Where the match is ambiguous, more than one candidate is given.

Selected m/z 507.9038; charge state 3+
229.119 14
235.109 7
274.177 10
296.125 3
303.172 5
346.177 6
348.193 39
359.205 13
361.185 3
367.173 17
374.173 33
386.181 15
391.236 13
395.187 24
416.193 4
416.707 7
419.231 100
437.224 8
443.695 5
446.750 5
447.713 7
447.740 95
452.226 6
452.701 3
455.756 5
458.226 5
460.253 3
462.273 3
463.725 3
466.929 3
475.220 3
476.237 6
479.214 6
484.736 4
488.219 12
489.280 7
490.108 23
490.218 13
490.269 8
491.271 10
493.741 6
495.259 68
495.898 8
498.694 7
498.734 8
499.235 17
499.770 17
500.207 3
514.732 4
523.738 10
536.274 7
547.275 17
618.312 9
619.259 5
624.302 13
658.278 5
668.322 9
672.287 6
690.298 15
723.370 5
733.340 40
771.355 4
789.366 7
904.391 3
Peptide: GETTTEAVDAATAEK(+27.99)
How sure: 85%
Elemental formula: C61H100N16O29
Theoretical neutral mass: 1520.6842 Da
Bonds covered: 8 of 14
From protein: Immunoglobulin G-binding protein G (spg, P06654)
Taxon: Streptococcus sp.
Neutral mass: 1520.690 Da
Assignments:
229.119 14 ?
235.109 7 ?
274.177 10 ?
296.125 3 ?
303.172 5 ?
346.177 6 ?
348.193 39 ?
359.205 13 ?
361.185 3 ?
367.173 17 y7²⁺
374.173 33 ?
386.181 15 ?
391.236 13 ?
395.187 24 ?
416.193 4 ?
416.707 7 y8²⁺
419.231 100 ?
437.224 8 ?
443.695 5 ?
446.750 5 ?
447.713 7 ?
447.740 95 ?
452.226 6 y9²⁺
452.701 3 ?
455.756 5 ?
458.226 5 y4-H2O
460.253 3 ?
462.273 3 ?
463.725 3 ?
466.929 3 ?
475.220 3 ?
476.237 6 y4
479.214 6 ?
484.736 4 ?
488.219 12 ?
489.280 7 ?
490.108 23 ?
490.218 13 b5
490.269 8 ?
491.271 10 ?
493.741 6 ?
495.259 68 ?
495.898 8 ?
498.694 7 ?
498.734 8 ?
499.235 17 ?
499.770 17 ?
500.207 3 ?
514.732 4 ?
523.738 10 ?
536.274 7 ?
547.275 17 y5
618.312 9 y6
619.259 5 b6
624.302 13 ?
658.278 5 ?
668.322 9 y13²⁺
672.287 6 b7-H2O
690.298 15 b7
723.370 5 ?
733.340 40 y7
771.355 4 b8-H2O
789.366 7 b8
904.391 3 b9

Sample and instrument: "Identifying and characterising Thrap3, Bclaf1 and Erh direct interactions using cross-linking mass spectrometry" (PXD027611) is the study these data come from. Material from Mus musculus was analysed. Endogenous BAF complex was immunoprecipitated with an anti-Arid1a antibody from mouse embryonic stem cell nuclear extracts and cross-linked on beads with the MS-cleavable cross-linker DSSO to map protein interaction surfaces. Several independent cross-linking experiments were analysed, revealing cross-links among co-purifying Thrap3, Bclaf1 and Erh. Protease for the digest: trypsin. Fragmentation was carried out by CID, with Orbitrap Fusion Lumos as the instrument.